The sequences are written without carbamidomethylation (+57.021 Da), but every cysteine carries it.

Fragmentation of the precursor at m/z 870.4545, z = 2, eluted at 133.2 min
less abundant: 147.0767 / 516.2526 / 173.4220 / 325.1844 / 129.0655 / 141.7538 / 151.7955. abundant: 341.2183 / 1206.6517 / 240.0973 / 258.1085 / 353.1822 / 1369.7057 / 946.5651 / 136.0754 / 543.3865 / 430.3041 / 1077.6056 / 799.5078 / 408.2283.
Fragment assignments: y_4 430.3041, y_5 +I 543.3865, y_7 +QQ 799.5078, y_8 +F 946.5651, y_9 +M 1077.6056, y_10 +E 1206.6517, y_11 +Y 1369.7057, b_2 +EQ 258.1085, b_2-H2O 240.0973, b_3-H2O 353.1822, b_4-H2O 516.2526, immonium Y 136.0754
Leading candidate: EQLYEMFQQILGIK
Match confidence: 99%
Mods: none; Chemical formula: C80H126N18O23S; Theoretical neutral mass: 1738.8964 Da; Error: -1.1 ppm; Bonds covered: 8 of 13; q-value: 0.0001; Organism: Homo sapiens; Observed mass: 1738.894 Da

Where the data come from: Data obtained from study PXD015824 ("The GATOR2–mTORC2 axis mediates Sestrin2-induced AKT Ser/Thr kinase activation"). The sample comes from Homo sapiens. The study asks how Sestrin2 activates AKT in liver cells and whether it acts through GATOR2 and mTORC2. HepG2 cells were transduced with adenovirus expressing GFP (control) or Flag-Sestrin2, and Flag immunoprecipitates were analysed by LC-MS/MS to identify Sestrin2 interaction partners. HepG2 lysates (CHAPS buffer) Flag-bead pull-down, on-bead reduction, alkylation, trypsin digestion, C18 desalting; nano-LC on 50 cm PepMap C18, 180 min gradient; Orbitrap Fusion, data-dependent CID MS/MS, top speed. The sample: strain: HepG2; material: cell lysate; extract: anti-Flag pull-down; time: 24 h after adenovirus. The digestion used trypsin. Mass spectrometer: Orbitrap Fusion. Fragmentation method: HCD.